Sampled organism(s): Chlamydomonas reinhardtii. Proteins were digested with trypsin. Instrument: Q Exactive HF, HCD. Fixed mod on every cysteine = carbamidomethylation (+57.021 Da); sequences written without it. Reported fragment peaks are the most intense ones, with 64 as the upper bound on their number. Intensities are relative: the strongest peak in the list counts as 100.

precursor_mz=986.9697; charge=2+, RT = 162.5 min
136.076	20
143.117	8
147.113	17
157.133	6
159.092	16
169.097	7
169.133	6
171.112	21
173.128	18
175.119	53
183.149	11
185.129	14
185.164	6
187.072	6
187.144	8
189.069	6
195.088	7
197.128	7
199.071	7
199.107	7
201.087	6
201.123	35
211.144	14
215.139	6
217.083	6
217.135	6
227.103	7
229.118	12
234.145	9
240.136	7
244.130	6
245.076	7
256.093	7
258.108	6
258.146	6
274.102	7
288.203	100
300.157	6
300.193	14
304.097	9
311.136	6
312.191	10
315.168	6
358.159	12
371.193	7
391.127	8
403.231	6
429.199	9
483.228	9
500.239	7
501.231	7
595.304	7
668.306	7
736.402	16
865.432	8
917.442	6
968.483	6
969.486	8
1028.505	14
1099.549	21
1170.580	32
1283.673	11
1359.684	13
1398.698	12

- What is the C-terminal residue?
  Arginine, symbol R.

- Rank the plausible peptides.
  1) LGESGMDLAAYEGYLDLR (confidence 0.99)

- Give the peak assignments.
  immonium Y 136.08
a2 143.12
int LA-CO 157.13
b2 171.11
y1 175.12
int LA 185.13
int GE 187.07
int GM 189.07
int ES-H2O 199.07
int DL-CO 201.12
int ES 217.08
int DL 229.12
int GES-H2O 256.09
int GES 274.10
y2 288.20
b3 300.16
int GMD 304.10
int DLAA 371.19
int SGMD 391.13
y3 403.23
y6 736.40
y7 865.43
y8 1028.51
y9 1099.55
y10 1170.58
y11 1283.67
y12 1398.70